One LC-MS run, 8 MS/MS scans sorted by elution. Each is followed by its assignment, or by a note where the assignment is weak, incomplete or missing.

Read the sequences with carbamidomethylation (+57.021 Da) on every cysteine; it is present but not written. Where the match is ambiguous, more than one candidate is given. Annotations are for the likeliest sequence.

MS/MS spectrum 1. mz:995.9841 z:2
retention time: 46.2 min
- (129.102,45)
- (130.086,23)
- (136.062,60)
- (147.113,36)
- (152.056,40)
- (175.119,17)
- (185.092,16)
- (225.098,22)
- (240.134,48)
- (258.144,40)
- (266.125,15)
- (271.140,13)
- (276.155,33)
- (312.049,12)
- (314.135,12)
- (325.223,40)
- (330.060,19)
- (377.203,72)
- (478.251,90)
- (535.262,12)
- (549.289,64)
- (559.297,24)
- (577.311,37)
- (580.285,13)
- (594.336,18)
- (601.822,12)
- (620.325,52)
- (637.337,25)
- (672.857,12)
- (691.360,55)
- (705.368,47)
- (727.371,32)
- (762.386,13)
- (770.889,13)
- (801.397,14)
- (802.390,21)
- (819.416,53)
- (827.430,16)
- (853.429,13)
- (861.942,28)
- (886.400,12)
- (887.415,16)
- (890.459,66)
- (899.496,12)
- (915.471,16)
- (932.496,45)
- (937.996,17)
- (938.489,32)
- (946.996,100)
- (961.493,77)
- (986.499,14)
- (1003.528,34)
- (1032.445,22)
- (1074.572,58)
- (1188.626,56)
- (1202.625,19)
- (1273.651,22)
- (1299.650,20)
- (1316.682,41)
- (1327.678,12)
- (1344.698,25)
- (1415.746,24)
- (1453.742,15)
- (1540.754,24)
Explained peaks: 129.102 y1-H2O; 130.086 y1-NH3; 147.113 y1; 225.098 internal SH; 240.134 b3-H3PO4; 258.144 y2-H2O; 266.125 internal HQ; 271.140 internal AAQ; 276.155 y2; 377.203 y3; 478.251 y4; 549.289 y5; 577.311 b6-H3PO4; 601.822 b12-H3PO4^2; 620.325 y6; 637.337 b13-H3PO4^2; 672.857 b14-H3PO4^2; 691.360 y7; 705.368 b7-H3PO4; 727.371 y14^2; 770.889 y15^2; 802.390 y8-NH3; 819.416 y8; 827.430 y16^2; 861.942 y17-H3PO4^2; 890.459 y9; 932.496 b9-H3PO4; 946.996 prec-H3PO4^2; 961.493 y10; 1003.528 b10-H3PO4; 1074.572 y11; 1188.626 y12; 1202.625 b12-H3PO4; 1273.651 b13-H3PO4; 1299.650 y13-NH3; 1316.682 y13; 1344.698 b14-H3PO4; 1415.746 b15-H3PO4; 1453.742 y14; 1540.754 y15
ID: GIS(ph)LSHQNLAAQAAATTEK (confident, 99%)
Chemical formula: C80H136N25O32P; Monoisotopic mass: 1989.9521 Da; Explained intensity: 76%

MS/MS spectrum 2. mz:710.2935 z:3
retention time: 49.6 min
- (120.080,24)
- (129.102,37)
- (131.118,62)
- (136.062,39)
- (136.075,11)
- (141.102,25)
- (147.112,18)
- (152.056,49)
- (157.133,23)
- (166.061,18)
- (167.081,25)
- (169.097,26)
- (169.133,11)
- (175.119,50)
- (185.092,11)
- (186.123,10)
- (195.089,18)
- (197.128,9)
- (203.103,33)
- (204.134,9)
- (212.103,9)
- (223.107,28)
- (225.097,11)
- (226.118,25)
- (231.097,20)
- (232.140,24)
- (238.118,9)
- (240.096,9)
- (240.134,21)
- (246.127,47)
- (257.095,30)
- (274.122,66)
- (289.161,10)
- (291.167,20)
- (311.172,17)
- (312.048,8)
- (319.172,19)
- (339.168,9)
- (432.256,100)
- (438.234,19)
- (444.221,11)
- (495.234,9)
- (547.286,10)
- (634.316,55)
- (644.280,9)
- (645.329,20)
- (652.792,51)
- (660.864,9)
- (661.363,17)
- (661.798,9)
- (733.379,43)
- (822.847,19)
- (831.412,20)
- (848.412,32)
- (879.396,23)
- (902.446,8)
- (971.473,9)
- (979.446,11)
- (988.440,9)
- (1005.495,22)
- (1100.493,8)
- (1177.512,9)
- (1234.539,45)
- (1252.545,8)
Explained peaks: 175.119 y1; 246.127 a2; 274.122 b2; 319.172 y3; 432.256 y4; 547.286 y5; 634.316 y6; 733.379 y7; 822.847 y16-H3PO4^2; 848.412 y8; 879.396 y17-H3PO4^2; 979.446 y9; 1177.512 y11-H3PO4; 1234.539 y12-H3PO4
ID: ICIGESHGS(ph)EMDVSDLGSR (fairly confident, 85%); alternatively ICIGES(ph)HGSEMDVSDLGSR (doubtful, 15%)
The doubt is over which residue is modified.
Chemical formula: C81H134N25O36PS2; Monoisotopic mass: 2127.8602 Da; Explained intensity: 36%

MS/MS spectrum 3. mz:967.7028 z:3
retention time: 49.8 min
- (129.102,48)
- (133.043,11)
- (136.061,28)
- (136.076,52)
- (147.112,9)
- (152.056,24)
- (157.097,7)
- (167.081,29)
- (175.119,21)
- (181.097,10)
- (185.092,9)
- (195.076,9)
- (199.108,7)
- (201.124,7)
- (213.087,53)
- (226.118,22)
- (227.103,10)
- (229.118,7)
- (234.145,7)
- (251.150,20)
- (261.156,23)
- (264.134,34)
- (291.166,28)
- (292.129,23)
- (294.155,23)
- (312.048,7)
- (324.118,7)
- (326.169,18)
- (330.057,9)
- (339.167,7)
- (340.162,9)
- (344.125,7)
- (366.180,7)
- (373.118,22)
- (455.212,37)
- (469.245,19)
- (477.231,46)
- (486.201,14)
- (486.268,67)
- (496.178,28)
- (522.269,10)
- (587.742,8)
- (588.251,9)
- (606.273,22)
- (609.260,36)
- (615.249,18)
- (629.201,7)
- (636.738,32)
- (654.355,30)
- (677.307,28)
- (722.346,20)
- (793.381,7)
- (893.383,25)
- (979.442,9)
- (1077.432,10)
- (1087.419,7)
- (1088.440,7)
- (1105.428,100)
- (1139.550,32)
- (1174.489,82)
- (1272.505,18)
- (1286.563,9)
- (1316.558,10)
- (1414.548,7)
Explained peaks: 129.102 y1-H2O; 133.043 imm(C(cam)); 136.076 imm(Y); 147.112 y1; 234.145 y2; 291.166 y3; 326.169 internal PDL; 373.118 internal CPD; 455.212 internal PDLE; 477.231 y5; 486.201 internal CPDL; 587.742 y12-H3PO4^2; 606.273 y6; 636.738 y12^2; 677.307 y7; 893.383 y9; 1077.432 y11-H3PO4; 1174.489 y12-H3PO4
ID: ASYQETDGYCPDLEPS(ph)DSEAEGEGSK (fairly confident, 90%)
Chemical formula: C115H170N29O55PS; Monoisotopic mass: 2900.0855 Da; Explained intensity: 36%

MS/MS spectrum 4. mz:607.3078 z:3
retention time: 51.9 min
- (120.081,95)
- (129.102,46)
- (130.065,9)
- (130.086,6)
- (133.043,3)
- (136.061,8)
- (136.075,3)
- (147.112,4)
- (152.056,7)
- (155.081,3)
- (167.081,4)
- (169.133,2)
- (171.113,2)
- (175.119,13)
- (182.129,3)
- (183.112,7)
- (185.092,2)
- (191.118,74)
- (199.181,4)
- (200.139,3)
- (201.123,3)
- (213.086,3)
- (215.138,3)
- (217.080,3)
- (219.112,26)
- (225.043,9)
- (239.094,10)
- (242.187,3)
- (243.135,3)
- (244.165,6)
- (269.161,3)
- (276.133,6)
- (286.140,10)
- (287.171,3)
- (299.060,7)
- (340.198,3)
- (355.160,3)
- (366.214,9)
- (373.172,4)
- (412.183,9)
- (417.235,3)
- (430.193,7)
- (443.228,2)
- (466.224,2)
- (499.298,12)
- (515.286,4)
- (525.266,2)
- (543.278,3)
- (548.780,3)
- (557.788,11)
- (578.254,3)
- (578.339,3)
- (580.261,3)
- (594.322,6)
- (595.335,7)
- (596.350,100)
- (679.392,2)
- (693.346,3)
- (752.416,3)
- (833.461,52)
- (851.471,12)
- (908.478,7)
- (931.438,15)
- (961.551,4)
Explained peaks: 120.081 imm(F); 155.081 internal PG; 171.113 internal GI; 175.119 y1; 191.118 a2; 219.112 b2; 242.187 internal IK; 276.133 b3; 286.140 internal GID; 340.198 y7-H3PO4^2; 373.172 internal SGID; 417.235 y9-H3PO4^2; 466.224 y9^2; 499.298 y5; 595.335 y12-H3PO4^2; 596.350 y6; 679.392 y7-H3PO4; 752.416 y16-H3PO4^2; 833.461 y9-H3PO4; 931.438 y9; 961.551 y10-H3PO4
ID: AFGSGIDIKPGT(ph)PPIGGR (confident, 99%)
Chemical formula: C78H127N22O26P; Monoisotopic mass: 1818.9029 Da; Explained intensity: 63%

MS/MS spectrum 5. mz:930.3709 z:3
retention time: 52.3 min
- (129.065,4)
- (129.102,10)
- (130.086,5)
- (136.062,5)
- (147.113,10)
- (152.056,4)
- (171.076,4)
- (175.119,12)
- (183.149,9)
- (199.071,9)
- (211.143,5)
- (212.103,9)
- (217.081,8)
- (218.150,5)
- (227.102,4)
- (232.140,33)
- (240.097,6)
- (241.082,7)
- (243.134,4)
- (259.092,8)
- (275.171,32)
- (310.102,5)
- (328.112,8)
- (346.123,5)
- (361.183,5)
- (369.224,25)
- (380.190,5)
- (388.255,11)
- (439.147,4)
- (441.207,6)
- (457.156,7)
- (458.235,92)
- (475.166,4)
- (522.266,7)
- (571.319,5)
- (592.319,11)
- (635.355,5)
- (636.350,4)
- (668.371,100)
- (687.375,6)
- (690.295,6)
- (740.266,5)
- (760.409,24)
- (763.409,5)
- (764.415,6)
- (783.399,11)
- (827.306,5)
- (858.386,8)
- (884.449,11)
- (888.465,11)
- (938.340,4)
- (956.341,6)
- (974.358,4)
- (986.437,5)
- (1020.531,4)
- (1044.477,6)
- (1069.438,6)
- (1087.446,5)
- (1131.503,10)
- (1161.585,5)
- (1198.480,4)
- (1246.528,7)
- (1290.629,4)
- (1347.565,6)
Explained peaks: 175.119 y1; 183.149 internal PL-CO; 199.071 b2-H2O; 211.143 internal PL; 217.081 b2; 227.102 internal PE; 232.140 y2; 241.082 internal EE-H2O; 243.134 internal EL; 259.092 internal EE; 328.112 b3-H2O; 346.123 b3; 361.183 y3; 441.207 y4-NH3; 457.156 b4-H2O; 458.235 y4; 475.166 b4; 571.319 y5; 668.371 y6; 783.399 y7; 884.449 y8; 974.358 b9-H3PO4; 1044.477 y9; 1087.446 b10-H3PO4; 1131.503 y10; 1246.528 y11
ID: ESEEVS(ph)DSELEQTDSCTDPLPEGR (tentative, 55%); alternatively ESEEVSDS(ph)ELEQTDSCTDPLPEGR (doubtful, 35%)
The doubt is over which residue is modified.

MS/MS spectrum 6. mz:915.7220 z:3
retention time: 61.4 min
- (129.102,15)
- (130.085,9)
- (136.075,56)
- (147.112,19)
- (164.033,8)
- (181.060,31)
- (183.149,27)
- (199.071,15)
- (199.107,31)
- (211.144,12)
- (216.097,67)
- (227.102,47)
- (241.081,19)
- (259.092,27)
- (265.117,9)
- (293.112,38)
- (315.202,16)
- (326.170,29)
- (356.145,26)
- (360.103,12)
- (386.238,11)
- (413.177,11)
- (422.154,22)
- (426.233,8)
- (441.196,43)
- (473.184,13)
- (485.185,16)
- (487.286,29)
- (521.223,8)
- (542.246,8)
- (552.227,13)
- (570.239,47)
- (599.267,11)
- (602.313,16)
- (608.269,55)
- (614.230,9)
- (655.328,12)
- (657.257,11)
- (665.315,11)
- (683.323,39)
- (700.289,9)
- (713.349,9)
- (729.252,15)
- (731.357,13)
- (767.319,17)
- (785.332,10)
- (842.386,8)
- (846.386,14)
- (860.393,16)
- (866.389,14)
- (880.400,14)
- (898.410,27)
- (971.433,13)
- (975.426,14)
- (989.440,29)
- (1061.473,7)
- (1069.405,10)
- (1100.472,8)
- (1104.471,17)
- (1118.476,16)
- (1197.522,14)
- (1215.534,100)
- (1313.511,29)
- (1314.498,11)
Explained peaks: 129.102 y1-H2O; 130.085 y1-NH3; 136.075 imm(Y); 147.112 y1; 183.149 internal PI-CO; 199.071 b2-NH3; 199.107 internal PE-CO; 211.144 internal PI; 216.097 b2; 227.102 internal PE; 241.081 internal EE-H2O; 259.092 internal EE; 265.117 internal YE-CO; 293.112 internal YE; 315.202 y3-H3PO4; 326.170 internal PID; 356.145 internal PEE; 360.103 internal DDE; 386.238 y4-H3PO4; 413.177 y3; 422.154 internal YEE; 426.233 b4; 441.196 internal PIDD; 473.184 internal IDDE; 485.185 internal PEEE; 487.286 y5-H3PO4; 521.223 internal DEIY; 570.239 internal PIDDE; 602.313 y6-H3PO4; 608.269 y11-H3PO4^2; 614.230 internal PEEEE; 657.257 y11^2; 683.323 internal PIDDEI; 700.289 y6; 729.252 internal PEEEED; 731.357 y7-H3PO4; 767.319 b7-H2O; 785.332 b7; 860.393 y8-H3PO4; 880.400 b8-H2O; 898.410 b8; 989.440 y9-H3PO4; 1061.473 b9; 1069.405 y9-H2O; 1118.476 y10-H3PO4; 1215.534 y11-H3PO4; 1313.511 y11
ID: SQPIDDEIYEELPEEEEDTAS(ph)VK (confident, 99%)
Chemical formula: C113H174N25O52P; Monoisotopic mass: 2744.1477 Da; Explained intensity: 84%

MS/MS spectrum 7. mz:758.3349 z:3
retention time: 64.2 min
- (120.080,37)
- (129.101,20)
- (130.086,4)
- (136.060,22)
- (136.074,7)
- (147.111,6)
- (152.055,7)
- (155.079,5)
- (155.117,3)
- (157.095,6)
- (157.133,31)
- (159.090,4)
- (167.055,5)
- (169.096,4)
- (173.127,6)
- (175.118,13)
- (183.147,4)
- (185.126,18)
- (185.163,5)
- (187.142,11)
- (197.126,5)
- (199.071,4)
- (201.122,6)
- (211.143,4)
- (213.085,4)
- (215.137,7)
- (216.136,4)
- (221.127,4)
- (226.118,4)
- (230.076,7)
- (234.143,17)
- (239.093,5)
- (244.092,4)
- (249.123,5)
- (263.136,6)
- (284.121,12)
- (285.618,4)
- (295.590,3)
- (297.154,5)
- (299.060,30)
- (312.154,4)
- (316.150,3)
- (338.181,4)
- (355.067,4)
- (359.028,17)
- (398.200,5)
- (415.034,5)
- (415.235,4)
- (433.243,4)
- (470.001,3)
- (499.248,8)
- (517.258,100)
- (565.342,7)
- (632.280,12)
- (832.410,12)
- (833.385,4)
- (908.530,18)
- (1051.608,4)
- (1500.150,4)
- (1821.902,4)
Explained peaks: 120.080 imm(F); 129.101 y1-H2O; 130.086 y1-NH3; 147.111 y1; 155.079 internal PG; 157.133 a2; 173.127 internal SL-CO; 185.126 b2; 187.142 internal TL-CO; 197.126 internal TL-H2O; 201.122 internal SL; 213.085 internal DP; 215.137 internal TL; 216.136 y2-H2O; 221.127 internal FT-CO; 234.143 y2; 249.123 internal FT; 284.121 internal PGE; 316.150 internal SLD; 415.235 b4-H2O; 433.243 b4; 499.248 y5-H2O; 517.258 y5; 632.280 y6; 832.410 y8
ID: ALFTLEDGDS(ph)PSQSLDPGESK (leaning, 70%); alternatively ALFTLEDGDSPS(ph)QSLDPGESK (doubtful, 15%)
The doubt is over which residue is modified.

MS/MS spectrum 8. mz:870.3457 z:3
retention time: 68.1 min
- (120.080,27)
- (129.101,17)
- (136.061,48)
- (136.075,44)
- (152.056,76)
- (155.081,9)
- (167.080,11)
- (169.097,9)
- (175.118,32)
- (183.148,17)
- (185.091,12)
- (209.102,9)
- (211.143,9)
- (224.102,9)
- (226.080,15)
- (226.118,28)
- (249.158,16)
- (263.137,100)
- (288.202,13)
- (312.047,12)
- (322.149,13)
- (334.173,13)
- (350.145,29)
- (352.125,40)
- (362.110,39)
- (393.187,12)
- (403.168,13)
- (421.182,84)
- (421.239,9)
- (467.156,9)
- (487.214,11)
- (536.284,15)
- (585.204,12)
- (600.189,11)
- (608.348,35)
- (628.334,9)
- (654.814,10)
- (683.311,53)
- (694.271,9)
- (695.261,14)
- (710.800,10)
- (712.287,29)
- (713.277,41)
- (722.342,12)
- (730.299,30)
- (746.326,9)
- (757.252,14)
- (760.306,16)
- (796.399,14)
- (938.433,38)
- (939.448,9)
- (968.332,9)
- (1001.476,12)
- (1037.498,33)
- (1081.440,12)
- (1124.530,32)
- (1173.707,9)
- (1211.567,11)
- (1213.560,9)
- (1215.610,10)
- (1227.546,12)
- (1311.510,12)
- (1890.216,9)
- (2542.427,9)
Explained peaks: 120.080 imm(F); 226.080 b2-H2O; 263.137 y2; 334.173 y3; 350.145 internal PDH; 362.110 internal PPS(ph); 421.182 internal PDHA; 600.189 b6-NH3; 683.311 y6; 712.287 b7-H2O; 713.277 b7-NH3; 730.299 b7; 796.399 y7
ID: ENGSDNLPPS(ph)PGSGDQT(ph)LPDHAPF (doubtful, 30%); alternatively ENGSDNLPPS(ph)PGS(ph)GDQTLPDHAPF (doubtful, 25%)
The doubt is over which residue is modified.

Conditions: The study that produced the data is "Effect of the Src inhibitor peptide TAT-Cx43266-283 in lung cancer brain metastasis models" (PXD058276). The sample was obtained from Mus musculus. Experimental condition: extract: phosphopeptides (titanium dioxide enrichment). The proteins underwent trypsin digestion. Instrument used: Q Exactive.